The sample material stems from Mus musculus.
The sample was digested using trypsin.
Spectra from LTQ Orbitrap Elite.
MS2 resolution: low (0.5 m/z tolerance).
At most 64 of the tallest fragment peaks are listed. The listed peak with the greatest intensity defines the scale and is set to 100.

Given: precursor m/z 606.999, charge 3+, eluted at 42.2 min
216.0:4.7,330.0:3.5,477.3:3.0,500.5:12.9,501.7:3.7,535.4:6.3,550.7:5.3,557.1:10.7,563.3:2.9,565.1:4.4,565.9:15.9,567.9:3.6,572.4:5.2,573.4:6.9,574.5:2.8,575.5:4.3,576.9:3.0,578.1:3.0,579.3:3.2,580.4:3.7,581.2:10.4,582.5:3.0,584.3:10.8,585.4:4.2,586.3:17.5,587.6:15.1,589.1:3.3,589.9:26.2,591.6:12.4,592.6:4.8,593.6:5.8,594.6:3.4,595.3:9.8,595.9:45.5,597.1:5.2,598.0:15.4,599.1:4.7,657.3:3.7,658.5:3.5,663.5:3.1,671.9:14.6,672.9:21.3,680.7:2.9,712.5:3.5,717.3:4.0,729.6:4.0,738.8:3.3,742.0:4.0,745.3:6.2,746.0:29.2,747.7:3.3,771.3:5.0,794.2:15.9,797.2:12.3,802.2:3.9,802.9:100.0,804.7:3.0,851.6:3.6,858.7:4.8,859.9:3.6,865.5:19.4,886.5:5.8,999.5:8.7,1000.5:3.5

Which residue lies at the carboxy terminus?
That is lysine (K).

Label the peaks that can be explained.
216.0 b2; 477.3 b4; 581.2 b10++; 584.3 y5-NH3; 585.4 y5-NH3 isotope; 671.9 y12++; 802.9 y14++

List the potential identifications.
TNNFNVETLKGQAVRK, probability 0.99

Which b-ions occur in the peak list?
b2, b4 and b10.

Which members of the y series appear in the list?
y12 and y14.

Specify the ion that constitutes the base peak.
What appears at m/z 802.9 is y14++, namely the last 14 residues (NFNVETLKGQAVRK), charge 2+.

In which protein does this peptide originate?
Glycogen [starch] synthase, muscle (Gys1, Q9Z1E4), residues 372 to 387 (shared; other genes: 1).